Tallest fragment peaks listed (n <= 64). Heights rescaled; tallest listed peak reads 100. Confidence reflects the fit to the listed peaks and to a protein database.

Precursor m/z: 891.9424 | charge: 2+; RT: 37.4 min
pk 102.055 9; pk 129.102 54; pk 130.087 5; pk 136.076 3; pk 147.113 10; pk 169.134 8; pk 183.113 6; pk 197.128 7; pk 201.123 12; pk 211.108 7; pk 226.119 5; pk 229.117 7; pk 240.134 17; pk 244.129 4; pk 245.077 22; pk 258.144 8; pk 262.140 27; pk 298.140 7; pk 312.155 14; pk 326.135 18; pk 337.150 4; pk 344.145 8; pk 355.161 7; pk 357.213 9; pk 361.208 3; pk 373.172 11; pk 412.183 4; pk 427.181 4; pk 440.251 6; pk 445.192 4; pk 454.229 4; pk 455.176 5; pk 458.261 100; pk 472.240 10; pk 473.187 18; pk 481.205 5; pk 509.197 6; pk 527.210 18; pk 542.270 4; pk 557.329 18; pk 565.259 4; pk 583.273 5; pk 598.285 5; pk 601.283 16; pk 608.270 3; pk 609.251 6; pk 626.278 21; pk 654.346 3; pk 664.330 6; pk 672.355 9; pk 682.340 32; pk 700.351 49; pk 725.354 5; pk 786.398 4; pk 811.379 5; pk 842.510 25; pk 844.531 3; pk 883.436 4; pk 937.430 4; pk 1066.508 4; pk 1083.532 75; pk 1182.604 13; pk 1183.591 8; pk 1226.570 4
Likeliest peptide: EVDEKVPAENDVPVDK, near certain, 99%
PTMs: none
Calculated mass: 1781.8683 Da
Mass error: +1.1 ppm
Bond coverage: 12 of 15
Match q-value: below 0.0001
Measured neutral mass: 1781.870 Da
Stretches of unproven order: E1-V2, P7-E9
Annotation:
pk 102.055 9 <a1>; pk 129.102 54 <y1-H2O>; pk 130.087 5 <y1-NH3>; pk 136.076 3 <?>; pk 147.113 10 <y1>; pk 169.134 8 <VP-CO internal>; pk 183.113 6 <?>; pk 197.128 7 <VP internal>; pk 201.123 12 <a2>; pk 211.108 7 <b2-H2O>; pk 226.119 5 <?>; pk 229.117 7 <b2>; pk 240.134 17 <EK-H2O internal>; pk 244.129 4 <y2-H2O>; pk 245.077 22 <DE internal>; pk 258.144 8 <EK internal>; pk 262.140 27 <y2>; pk 298.140 7 <PAE internal>; pk 312.155 14 <DVP internal>; pk 326.135 18 <b3-H2O>; pk 337.150 4 <?>; pk 344.145 8 <b3>; pk 355.161 7 <DEK-H2O internal>; pk 357.213 9 <EKV internal>; pk 361.208 3 <y3>; pk 373.172 11 <DEK internal>; pk 412.183 4 <PAEN internal>; pk 427.181 4 <?>; pk 440.251 6 <y4-H2O>; pk 445.192 4 <a4>; pk 454.229 4 <?>; pk 455.176 5 <b4-H2O>; pk 458.261 100 <y4>; pk 472.240 10 <VDEK internal>; pk 473.187 18 <b4>; pk 481.205 5 <?>; pk 509.197 6 <?>; pk 527.210 18 <PAEND internal>; pk 542.270 4 <y10²⁺>; pk 557.329 18 <y5>; pk 565.259 4 <?>; pk 583.273 5 <b5-H2O>; pk 598.285 5 <?>; pk 601.283 16 <b5>; pk 608.270 3 <?>; pk 609.251 6 <?>; pk 626.278 21 <PAENDV internal>; pk 654.346 3 <y6-H2O>; pk 664.330 6 <?>; pk 672.355 9 <y6>; pk 682.340 32 <b6-H2O>; pk 700.351 49 <b6>; pk 725.354 5 <?>; pk 786.398 4 <y7>; pk 811.379 5 <?>; pk 842.510 25 <?>; pk 844.531 3 <?>; pk 883.436 4 <prec-NH3²⁺>; pk 937.430 4 <?>; pk 1066.508 4 <y10-NH3>; pk 1083.532 75 <y10>; pk 1182.604 13 <y11>; pk 1183.591 8 <?>; pk 1226.570 4 <?>

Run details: The sample was taken from Drosophila melanogaster. Proteins were subjected to digestion with trypsin. Precursors were fragmented using HCD; instrument: Q Exactive.